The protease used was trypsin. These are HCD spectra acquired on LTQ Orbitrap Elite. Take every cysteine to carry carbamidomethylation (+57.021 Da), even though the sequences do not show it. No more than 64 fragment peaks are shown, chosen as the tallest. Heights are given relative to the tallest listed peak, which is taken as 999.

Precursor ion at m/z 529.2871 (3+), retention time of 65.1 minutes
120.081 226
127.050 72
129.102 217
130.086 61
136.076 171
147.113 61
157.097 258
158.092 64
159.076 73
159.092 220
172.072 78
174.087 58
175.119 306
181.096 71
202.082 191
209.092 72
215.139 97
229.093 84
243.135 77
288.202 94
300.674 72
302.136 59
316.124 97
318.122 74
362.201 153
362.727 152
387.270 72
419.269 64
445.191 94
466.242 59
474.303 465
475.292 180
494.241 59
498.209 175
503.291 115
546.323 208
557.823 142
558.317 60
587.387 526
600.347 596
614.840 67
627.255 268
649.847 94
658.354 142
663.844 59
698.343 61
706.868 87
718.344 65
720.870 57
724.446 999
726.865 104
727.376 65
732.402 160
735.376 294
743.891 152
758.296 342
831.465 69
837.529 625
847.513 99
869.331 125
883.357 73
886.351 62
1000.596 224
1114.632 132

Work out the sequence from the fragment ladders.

The precursor is at m/z 529.2871, its charge is 3+, and its neutral mass is 1584.839 Da.

The y ladder begins at 19.018 (water plus a proton) and is read from the C-terminus:
y1 175.119: +156.101 = R
y2 288.202: +113.083 = L/I
y3 387.270: +99.068 = V
y4 474.303: +87.033 = S
y5 587.387: +113.084 = L/I
y6 724.446: +137.059 = H
y7 837.529: +113.083 = L/I
y8 1000.596: +163.067 = Y
y9 1114.632: +114.036 = N
End of the y ladder to MH+: 471.21 = an open gap

Result: [471.21 Da]NYLHLSVLR, incomplete where a mass is shown. I and L are not distinguished.

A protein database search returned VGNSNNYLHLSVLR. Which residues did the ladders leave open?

471.21: VGNSN, 471.208 by calculation
Calculated mass 1584.837 Da; observed 1584.839 Da.

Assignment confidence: high
Interpreted peaks: {"129.102": "a2", "136.076": "immonium Y", "157.097": "b2", "158.092": "y1-NH3", "172.072": "internal-GN", "174.087": "internal-NS-CO", "175.119": "y1", "202.082": "internal-NS", "229.093": "internal-NN", "288.202": "y2", "316.124": "internal-NSN", "362.727": "y6^2+", "387.270": "y3", "419.269": "y7^2+", "474.303": "y4", "557.823": "y9^2+", "587.387": "y5", "614.840": "y10^2+", "649.847": "y11-NH3^2+", "658.354": "y11^2+", "706.868": "y12-NH3^2+", "724.446": "y6", "735.376": "y13-NH3^2+", "743.891": "y13^2+", "837.529": "y7", "1000.596": "y8", "1114.632": "y9"}